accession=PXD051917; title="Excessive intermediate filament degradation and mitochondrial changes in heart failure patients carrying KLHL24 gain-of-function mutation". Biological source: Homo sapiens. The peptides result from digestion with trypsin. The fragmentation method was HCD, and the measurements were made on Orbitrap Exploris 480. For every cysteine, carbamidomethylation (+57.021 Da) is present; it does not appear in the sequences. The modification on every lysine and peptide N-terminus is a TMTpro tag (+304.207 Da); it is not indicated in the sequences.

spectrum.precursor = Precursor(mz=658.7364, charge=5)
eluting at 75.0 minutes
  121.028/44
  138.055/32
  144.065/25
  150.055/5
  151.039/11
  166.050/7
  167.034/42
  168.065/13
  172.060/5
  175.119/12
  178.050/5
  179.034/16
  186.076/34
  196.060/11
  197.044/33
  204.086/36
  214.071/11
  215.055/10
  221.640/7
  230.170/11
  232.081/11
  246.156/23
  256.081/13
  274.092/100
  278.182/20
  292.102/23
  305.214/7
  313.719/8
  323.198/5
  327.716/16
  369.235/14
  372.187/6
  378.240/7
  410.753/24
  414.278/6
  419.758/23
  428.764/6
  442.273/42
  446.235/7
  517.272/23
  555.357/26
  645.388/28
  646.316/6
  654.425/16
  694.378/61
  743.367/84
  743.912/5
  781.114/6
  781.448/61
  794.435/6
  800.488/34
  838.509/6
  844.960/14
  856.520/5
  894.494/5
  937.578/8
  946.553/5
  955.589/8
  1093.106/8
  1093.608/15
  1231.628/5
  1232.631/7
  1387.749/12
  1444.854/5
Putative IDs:
* HLVTTVPKDPEAAEAR + O-linked sugar of composition HexNAc1Hex1NeuAc2 (+947.323 Da) (site open) (prob. 0.90)
Measured neutral mass: 3288.646 Da
Annotation: 175.12 (y1) | 246.16 (y2) | 446.24 (y4) | 517.27 (y5) | 646.32 (y6) | 743.37 (y7) | 372.19 (y7^2) | 1387.75 (y10) | 694.38 (y10^2) | 743.91 (y11^2) | 794.44 (y12^2) | 844.96 (y13^2) | 894.49 (y14^2) | 442.27 (b1) | 221.64 (b1^2) | 555.36 (b2) | 278.18 (b2^2) | 654.43 (b3) | 327.72 (b3^2) | 378.24 (b4^2) | 856.52 (b5) | 428.76 (b5^2) | 955.59 (b6) | 800.49 (b9^2) | 369.24 (b4-18^2) | 838.51 (b5-18) | 419.76 (b5-18^2) | 937.58 (b6-18) | 414.28 (a1) | 138.06 (HexNAc fragment) | 144.07 (HexNAc fragment) | 168.07 (HexNAc-2H2O) | 186.08 (HexNAc-H2O) | 204.09 (HexNAc) | 274.09 (NeuAc-H2O) | 292.10 (NeuAc) | 781.45 (Y0^3) | 645.39 (int PKD) | 305.21 (whole tag)